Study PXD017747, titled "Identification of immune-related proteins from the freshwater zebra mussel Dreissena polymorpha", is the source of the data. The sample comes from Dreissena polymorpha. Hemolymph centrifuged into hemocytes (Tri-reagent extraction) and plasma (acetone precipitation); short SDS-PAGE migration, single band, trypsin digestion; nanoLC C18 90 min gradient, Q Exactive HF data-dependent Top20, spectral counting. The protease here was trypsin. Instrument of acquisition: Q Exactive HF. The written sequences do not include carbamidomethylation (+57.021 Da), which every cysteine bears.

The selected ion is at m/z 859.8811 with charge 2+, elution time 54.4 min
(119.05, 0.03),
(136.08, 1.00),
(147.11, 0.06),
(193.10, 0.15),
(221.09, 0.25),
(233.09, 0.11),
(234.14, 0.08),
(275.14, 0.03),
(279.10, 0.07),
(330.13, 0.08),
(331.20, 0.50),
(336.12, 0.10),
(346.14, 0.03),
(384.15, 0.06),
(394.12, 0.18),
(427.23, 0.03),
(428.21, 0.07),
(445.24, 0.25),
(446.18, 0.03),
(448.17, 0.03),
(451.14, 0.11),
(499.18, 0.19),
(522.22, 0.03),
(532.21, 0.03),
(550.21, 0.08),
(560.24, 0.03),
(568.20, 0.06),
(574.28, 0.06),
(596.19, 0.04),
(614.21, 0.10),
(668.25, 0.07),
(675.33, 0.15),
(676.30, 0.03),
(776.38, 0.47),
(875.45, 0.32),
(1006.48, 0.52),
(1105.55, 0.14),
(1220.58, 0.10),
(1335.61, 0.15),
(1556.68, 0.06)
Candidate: YGYDDVMVTTENPSK [0.99]
Molecular formula: C74H111N17O28S; Precursor mass error: -1.7 ppm; Explained intensity: 89%; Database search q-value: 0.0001; Protein: Vitellogenin domain-containing protein (DPMN_192633, A0A9D4BFA6); Location: 963-977; Taxon: Dreissena polymorpha; Order taken from the database: Y1-G2
Labelled peaks: imm Y = 136.08; y9 = 1006.48; y3 = 331.20; y7 = 776.38; y8 = 875.45; b2 = 221.09; y4 = 445.24; b4 = 499.18; int YDD = 394.12; y12 = 1335.61; y6 = 675.33; a2 = 193.10; y10 = 1105.55; int GYDD = 451.14; int GYD = 336.12; y11 = 1220.58; b5 = 614.21; int DDV = 330.13; y2 = 234.14; y4-NH3 = 428.21; int YD = 279.10; y5 = 574.28; b3 = 384.15; y1 = 147.11; b5-H2O = 596.19; int DVM = 346.14; y4-H2O = 427.23